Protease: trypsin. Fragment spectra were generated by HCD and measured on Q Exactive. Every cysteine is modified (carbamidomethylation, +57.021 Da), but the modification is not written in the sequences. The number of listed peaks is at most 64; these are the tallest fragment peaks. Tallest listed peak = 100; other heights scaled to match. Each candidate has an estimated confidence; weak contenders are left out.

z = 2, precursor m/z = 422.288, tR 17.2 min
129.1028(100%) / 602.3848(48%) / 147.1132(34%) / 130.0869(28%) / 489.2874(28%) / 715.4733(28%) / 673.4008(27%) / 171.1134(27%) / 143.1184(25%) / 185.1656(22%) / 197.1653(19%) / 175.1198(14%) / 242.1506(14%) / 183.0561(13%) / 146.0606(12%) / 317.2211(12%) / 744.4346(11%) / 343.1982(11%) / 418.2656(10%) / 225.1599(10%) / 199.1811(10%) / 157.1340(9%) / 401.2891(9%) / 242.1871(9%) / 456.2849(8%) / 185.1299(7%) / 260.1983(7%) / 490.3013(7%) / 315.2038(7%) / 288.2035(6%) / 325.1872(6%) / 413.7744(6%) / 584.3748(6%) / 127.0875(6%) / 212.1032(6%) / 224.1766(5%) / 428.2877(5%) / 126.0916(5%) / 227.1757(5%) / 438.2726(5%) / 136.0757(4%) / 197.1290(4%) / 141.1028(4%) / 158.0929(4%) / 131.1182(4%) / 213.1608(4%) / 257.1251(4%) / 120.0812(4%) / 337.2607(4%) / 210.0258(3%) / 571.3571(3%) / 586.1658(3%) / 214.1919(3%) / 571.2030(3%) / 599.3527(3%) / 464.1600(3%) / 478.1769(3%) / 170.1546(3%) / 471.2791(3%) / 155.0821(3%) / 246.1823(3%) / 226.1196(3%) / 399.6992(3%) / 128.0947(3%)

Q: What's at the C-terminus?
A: Lysine (K)

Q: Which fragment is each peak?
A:
y1: 147.11
y2: 260.20
y3: 317.22
y4: 418.27
y6: 602.38
y7: 715.47
b2: 242.19
b6: 584.37
y1-H2O: 129.10
y1-NH3: 130.09
b2-H2O: 224.18
b2-NH3: 225.16
b3-H2O: 337.26
a2: 214.19
prec-NH3²⁺: 413.77
IATG internal: 343.20

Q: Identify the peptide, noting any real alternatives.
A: KLIATGIK
Confidence in the match: 99%